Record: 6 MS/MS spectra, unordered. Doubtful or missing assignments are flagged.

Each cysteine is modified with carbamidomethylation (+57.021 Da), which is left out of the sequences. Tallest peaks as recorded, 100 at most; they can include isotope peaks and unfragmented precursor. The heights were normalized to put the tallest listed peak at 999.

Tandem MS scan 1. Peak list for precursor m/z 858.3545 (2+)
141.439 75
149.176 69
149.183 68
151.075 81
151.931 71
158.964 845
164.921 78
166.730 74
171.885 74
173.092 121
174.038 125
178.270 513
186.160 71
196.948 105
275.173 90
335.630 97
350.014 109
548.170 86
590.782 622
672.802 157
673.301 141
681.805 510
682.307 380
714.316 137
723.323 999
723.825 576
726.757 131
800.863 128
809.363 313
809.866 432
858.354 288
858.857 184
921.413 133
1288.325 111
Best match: no peptide assigned
Precursor neutral mass: 1714.694 Da

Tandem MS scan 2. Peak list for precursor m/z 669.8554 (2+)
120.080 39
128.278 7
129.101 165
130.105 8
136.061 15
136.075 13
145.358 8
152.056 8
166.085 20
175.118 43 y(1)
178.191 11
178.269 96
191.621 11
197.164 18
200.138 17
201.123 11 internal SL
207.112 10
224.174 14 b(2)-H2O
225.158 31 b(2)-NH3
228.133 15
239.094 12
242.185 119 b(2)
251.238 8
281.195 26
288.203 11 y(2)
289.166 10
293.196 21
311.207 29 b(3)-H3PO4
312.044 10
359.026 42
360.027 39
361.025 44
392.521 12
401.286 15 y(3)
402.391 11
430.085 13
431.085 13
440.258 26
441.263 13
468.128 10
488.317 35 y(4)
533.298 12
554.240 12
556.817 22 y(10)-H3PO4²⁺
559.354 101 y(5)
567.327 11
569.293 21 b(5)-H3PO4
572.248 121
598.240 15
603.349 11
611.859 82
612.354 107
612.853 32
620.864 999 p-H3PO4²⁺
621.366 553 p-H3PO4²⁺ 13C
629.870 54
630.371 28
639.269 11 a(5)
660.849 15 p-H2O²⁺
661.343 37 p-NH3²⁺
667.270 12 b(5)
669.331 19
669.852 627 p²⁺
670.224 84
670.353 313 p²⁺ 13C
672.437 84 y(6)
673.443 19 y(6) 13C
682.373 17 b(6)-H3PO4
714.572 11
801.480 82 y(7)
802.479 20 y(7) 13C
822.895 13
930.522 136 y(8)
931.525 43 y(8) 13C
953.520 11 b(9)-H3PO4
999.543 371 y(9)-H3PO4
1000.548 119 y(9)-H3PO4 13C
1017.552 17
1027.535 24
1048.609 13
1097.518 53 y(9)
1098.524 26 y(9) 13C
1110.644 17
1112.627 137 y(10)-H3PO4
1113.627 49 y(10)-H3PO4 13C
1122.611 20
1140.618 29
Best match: KLS[Phospho]EEIASLLR (99%)
Modified residues: phosphorylation on S3
Explained intensity: 74%
Precursor neutral mass: 1337.696 Da

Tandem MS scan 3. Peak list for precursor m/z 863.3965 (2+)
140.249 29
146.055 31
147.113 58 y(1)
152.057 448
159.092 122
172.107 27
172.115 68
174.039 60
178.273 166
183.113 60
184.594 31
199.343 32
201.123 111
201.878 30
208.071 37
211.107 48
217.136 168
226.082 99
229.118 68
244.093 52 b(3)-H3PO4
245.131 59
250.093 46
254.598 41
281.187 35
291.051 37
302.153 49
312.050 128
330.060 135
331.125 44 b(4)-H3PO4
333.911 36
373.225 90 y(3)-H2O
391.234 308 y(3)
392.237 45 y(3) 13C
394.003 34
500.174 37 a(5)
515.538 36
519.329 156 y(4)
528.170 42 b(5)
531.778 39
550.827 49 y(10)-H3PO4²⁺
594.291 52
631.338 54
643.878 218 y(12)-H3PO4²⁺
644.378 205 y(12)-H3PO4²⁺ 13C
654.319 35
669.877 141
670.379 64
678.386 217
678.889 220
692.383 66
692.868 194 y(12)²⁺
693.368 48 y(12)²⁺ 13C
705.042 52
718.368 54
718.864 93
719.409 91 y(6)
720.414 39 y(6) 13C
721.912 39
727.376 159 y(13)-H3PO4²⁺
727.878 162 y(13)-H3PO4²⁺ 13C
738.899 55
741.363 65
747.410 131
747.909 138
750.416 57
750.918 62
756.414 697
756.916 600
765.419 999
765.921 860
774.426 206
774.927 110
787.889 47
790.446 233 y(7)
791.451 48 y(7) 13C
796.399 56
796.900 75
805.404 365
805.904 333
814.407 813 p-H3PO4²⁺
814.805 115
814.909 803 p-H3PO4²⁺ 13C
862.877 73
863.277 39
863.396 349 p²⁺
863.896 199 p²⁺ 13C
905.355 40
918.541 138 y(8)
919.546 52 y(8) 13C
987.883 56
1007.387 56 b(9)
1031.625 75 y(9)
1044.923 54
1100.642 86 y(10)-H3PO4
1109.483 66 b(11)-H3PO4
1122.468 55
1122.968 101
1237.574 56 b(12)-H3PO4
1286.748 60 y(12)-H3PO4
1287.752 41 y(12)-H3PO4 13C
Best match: SSS[Phospho]SVS[Phospho]LKAAEKPFK (75%) / S[Phospho]SSSVS[Phospho]LKAAEKPFK (20%)
Precursor neutral mass: 1724.778 Da

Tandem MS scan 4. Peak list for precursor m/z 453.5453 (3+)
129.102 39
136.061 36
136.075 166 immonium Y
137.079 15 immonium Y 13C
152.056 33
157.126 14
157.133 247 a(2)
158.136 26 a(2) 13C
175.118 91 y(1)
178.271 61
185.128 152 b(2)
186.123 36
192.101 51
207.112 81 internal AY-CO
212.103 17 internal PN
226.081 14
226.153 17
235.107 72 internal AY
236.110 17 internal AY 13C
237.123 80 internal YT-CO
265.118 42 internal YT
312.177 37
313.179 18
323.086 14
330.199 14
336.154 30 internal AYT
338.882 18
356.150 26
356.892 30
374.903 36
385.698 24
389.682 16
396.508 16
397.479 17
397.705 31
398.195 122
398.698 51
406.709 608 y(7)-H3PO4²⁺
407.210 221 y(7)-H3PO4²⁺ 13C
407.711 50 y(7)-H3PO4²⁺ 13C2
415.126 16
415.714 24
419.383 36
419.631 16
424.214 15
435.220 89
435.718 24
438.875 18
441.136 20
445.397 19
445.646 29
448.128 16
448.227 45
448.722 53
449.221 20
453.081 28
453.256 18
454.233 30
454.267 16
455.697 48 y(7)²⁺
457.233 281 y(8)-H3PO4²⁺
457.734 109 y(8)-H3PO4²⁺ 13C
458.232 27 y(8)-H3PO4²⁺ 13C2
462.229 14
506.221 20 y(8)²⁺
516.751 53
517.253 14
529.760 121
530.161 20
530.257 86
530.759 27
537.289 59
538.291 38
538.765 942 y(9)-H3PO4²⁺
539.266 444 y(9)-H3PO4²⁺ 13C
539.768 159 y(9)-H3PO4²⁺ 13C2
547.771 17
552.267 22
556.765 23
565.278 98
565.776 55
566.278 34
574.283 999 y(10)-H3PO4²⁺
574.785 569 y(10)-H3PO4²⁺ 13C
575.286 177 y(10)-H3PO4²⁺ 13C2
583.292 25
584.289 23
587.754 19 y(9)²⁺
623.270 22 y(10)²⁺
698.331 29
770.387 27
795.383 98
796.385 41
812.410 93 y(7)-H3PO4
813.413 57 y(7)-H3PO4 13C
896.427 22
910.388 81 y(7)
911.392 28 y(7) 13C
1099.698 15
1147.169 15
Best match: IAYTPNSNRS[Phospho]R (85%) / IAYTPNS[Phospho]NRSR (15%)
Modified residues: phosphorylation on S10
Explained intensity: 72%
Precursor neutral mass: 1357.614 Da

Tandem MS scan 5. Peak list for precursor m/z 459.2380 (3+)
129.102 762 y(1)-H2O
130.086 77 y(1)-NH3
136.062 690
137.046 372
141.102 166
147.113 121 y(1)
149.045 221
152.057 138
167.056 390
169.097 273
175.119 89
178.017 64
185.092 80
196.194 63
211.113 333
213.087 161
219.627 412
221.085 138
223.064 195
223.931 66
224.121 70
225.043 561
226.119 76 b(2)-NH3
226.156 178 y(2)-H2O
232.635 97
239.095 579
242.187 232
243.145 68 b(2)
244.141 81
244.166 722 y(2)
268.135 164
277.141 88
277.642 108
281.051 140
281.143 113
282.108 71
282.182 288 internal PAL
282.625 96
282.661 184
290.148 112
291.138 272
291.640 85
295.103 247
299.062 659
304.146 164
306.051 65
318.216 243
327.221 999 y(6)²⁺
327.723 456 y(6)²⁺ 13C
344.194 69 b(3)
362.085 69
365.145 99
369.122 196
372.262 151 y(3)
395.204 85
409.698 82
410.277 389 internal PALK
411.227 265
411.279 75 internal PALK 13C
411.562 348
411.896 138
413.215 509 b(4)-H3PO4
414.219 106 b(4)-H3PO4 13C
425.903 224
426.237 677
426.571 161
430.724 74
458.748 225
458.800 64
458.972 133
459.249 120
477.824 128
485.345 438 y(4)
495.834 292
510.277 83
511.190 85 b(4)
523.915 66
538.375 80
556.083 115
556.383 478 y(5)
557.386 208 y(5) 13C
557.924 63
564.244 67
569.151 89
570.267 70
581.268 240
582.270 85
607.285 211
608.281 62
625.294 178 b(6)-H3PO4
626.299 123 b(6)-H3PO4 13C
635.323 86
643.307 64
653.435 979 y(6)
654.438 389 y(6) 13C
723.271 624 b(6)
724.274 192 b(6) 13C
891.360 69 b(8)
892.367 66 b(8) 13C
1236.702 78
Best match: KNTS[Phospho]PDPALKPK (90%) / KNT[Phospho]SPDPALKPK (10%)
Modified residues: phosphorylation on S4
Explained intensity: 40%
Precursor neutral mass: 1374.692 Da

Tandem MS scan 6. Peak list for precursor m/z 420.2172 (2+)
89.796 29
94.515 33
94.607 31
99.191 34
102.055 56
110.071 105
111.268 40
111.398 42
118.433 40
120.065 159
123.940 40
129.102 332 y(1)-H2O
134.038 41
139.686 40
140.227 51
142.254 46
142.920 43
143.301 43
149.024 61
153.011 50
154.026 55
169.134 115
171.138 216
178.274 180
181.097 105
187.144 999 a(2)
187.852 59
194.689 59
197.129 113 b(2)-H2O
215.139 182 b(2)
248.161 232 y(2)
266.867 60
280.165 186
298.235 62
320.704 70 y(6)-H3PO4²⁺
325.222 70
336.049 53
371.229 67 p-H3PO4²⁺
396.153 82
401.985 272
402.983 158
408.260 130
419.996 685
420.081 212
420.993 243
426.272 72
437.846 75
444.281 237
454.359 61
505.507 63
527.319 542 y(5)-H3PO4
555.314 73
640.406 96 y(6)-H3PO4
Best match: TIPT[Phospho]VTK (85%) / TIT[Phospho]PVTK (10%)
Modified residues: phosphorylation on T4
Explained intensity: 37%
Precursor neutral mass: 838.420 Da

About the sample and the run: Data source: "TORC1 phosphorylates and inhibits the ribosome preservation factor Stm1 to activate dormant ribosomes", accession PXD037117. Species listed for the study: Saccharomyces cerevisiae and Homo sapiens. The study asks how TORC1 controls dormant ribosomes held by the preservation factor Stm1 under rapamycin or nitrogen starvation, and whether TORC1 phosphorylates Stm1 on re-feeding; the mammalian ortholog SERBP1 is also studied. MS/MS acquired on Orbitrap Fusion Lumos.